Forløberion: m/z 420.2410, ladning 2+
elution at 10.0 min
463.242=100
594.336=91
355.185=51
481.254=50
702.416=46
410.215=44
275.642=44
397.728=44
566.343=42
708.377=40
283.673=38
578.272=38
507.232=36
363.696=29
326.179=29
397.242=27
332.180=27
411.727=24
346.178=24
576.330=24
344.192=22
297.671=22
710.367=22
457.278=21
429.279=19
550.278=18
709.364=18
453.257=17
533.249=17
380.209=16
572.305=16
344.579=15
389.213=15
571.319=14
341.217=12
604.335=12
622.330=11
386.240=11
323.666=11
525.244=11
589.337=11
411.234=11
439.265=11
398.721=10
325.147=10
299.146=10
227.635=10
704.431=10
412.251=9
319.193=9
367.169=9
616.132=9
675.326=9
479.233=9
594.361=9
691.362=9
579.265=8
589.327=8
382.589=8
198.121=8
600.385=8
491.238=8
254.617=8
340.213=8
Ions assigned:
m/z 702.416: y7
m/z 410.215: b4
m/z 481.254: b5
m/z 594.336: b6
m/z 297.671: b6++
m/z 708.377: b7
m/z 341.217: y3-H2O
m/z 463.242: b5-H2O
m/z 576.330: b6-H2O
m/z 346.178: b7-NH3++
m/z 453.257: a5
m/z 566.343: a6
m/z 411.234: p-H2O++
m/z 411.727: p-NH3++
m/z 344.192: int. GSKA
Leading candidate: HGSKALNL
Chance of being right: 0.99
Runners-up: -
Modified residues: none; Theoretical neutral mass: 838.4661 Da; Share of listed intensity explained: 41%; Neutral mass: 838.467 Da

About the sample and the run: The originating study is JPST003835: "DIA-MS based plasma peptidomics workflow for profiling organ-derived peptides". Organism(s): Mus musculus. The sample: material: plasma; extract: endogenous peptide extract. Data were acquired on peptides that had not been treated with a protease. Run on timsTOF HT.